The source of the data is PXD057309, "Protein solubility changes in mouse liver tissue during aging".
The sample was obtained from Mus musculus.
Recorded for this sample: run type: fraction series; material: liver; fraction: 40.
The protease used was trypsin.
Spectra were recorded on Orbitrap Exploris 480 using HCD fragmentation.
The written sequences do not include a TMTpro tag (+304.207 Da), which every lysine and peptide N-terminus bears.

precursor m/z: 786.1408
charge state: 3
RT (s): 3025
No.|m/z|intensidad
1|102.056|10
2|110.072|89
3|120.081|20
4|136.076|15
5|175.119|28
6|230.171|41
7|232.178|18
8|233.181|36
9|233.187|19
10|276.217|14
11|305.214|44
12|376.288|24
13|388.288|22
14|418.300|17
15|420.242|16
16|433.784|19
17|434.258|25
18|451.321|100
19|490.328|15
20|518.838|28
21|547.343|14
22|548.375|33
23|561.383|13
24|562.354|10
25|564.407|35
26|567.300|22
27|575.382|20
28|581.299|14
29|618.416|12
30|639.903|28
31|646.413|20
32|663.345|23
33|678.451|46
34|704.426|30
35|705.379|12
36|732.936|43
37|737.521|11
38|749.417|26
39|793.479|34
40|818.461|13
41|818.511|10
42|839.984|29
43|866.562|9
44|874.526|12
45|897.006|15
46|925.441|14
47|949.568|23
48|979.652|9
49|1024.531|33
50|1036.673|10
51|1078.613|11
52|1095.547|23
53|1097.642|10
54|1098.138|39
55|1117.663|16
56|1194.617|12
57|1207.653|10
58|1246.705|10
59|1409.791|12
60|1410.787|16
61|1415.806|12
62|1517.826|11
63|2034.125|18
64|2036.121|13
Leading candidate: KELGLEEGVDNLK - 0.99
Modified residues: only the fixed ones
Molecular formula: C86[13C]21H181N19[15N]6O32
Precursor mass error: +7.4 ppm
Source protein: DnaJ homolog subfamily C member 9 (Dnajc9, Q91WN1)
Taxon: Mus musculus
Precursor neutral mass: 2355.401 Da
Marked peaks: y1 = 451.321; y2 = 564.407; y3 = 678.451; y4 = 793.479; y6 = 949.568; y7 = 1078.613; y8 = 1207.653; b1 = 737.521; b2 = 866.562; b2²⁺ = 433.784; b3 = 979.652; b3²⁺ = 490.328; b4 = 1036.673; b4²⁺ = 518.838; b5²⁺ = 575.382; b6²⁺ = 639.903; b7²⁺ = 704.426; b8²⁺ = 732.936; b10²⁺ = 839.984; b11²⁺ = 897.006; Imm-E = 102.056; cleaved tag = 305.214